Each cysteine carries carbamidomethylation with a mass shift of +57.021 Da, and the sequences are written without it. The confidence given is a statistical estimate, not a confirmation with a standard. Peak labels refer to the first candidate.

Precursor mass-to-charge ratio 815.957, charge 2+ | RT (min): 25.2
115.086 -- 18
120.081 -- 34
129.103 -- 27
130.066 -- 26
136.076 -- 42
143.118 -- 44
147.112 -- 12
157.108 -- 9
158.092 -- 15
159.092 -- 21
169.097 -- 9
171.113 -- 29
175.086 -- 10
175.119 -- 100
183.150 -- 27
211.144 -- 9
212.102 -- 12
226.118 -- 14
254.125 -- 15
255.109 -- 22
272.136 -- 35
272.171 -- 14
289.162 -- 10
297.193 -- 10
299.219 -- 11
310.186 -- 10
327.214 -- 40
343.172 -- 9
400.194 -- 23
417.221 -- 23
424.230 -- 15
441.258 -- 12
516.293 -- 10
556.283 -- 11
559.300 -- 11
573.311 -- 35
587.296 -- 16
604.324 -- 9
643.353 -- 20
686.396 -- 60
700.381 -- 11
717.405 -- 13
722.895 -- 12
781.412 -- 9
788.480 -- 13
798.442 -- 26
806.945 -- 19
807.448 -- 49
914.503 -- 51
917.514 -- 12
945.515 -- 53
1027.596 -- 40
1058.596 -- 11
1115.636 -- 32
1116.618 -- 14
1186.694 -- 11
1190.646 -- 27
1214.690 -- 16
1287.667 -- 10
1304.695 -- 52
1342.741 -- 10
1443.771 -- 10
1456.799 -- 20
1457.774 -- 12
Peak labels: 175.119 [y1 +R], 289.162 [y2 +N], 417.221 [y4 +GA], 516.293 [y5 +V], 573.311 [y6 +G], 686.396 [y7 +L], 914.503 [y9 +VE], 1027.596 [y10 +L], 1190.646 [y11 +Y], 1304.695 [y12 +N], 171.113 [b2 +AV], 327.214 [b3 +R], 441.258 [b4 +N], 604.324 [b5 +Y], 717.405 [b6 +L], 945.515 [b8 +VE], 1058.596 [b9 +L], 1214.690 [b11 +GV], 1342.741 [b13 +GA], 1456.799 [b14 +N], 157.108 [y1-H2O], 158.092 [y1-NH3], 272.136 [y2-NH3], 343.172 [y3-NH3], 400.194 [y4-NH3], 556.283 [y6-NH3], 1287.667 [y12-NH3], 1443.771 [y13-NH3], 310.186 [b3-NH3], 424.230 [b4-NH3], 587.296 [b5-NH3], 700.381 [b6-NH3], 143.118 [a2], 299.219 [a3], 1186.694 [a11], 806.945 [p-H2O++], 807.448 [p-NH3++], 136.076 [imm(Y)]
ID: AVRNYLVELGVGANR (prob. 0.99)
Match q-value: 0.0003; Measured neutral mass: 1629.899 Da; Residues the ladder does not order: A1-V2, V7-E8, G12-A13

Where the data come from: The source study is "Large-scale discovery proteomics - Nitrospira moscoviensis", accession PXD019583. Sample from Nitrospira moscoviensis. Sample details: strain: M-1; genome: NZ_CP011801.1; material: cells; medium: NOB mineral salts medium with nitrite; setting: membrane bioreactor, steady state; extract: membrane protein fraction (DDM solubilised). The sample was digested using trypsin. Acquisition instrument: Q Exactive.